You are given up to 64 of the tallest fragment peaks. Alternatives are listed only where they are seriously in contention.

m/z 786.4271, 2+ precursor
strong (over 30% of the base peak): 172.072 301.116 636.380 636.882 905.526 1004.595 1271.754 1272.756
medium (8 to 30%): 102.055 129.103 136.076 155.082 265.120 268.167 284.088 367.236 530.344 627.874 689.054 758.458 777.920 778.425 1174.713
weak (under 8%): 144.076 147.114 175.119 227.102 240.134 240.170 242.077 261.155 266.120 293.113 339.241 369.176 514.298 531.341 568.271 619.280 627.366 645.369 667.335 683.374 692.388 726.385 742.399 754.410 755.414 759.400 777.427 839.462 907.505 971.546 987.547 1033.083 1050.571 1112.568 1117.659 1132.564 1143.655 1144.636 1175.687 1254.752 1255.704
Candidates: {"NGEPGIVFLDRLNK": 0.90}
Modifications: none | Formula: C70H114N20O21 | Calculated monoisotopic mass: 1570.8467 Da | Error: -4.5 ppm | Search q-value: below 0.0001 | Measured neutral mass: 1570.840 Da | Residues whose order the peaks leave open: N1-G2, G5-I6, R11-L12
Explained peaks:
E immonium: 102.06
y1-H2O: 129.10
a2: 144.08
y1: 147.11
int(PG): 155.08
b2: 172.07
int(EP): 227.10
y2: 261.16
int(PGI): 268.17
b3-NH3: 284.09
b3: 301.12
int(PGIV): 367.24
y4: 530.34
b6: 568.27
y5-H2O: 627.37
y11-NH3++: 627.87
y11++: 636.38
y11++ M+1: 636.88
y5: 645.37
y12-NH3++: 692.39
y6: 758.46
precursor-H2O++: 777.43
precursor-NH3++: 777.92
precursor-NH3++ M+1: 778.43
y7: 905.53
y8: 1004.60
y10: 1174.71
y11: 1271.75
y11 M+1: 1272.76

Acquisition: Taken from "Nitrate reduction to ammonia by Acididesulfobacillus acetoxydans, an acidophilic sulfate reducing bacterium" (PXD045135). The sample derives from Acididesulfobacillus acetoxydans. Sample conditions: strain: DSM 29876; material: cells; medium: anoxic basal medium with glycerol and yeast extract; time: mid-exponential phase; treatment: nitrate as electron acceptor (20 mM nitrate). Digestion was done with trypsin. Which instrument and fragmentation? Orbitrap Exploris 480 and HCD.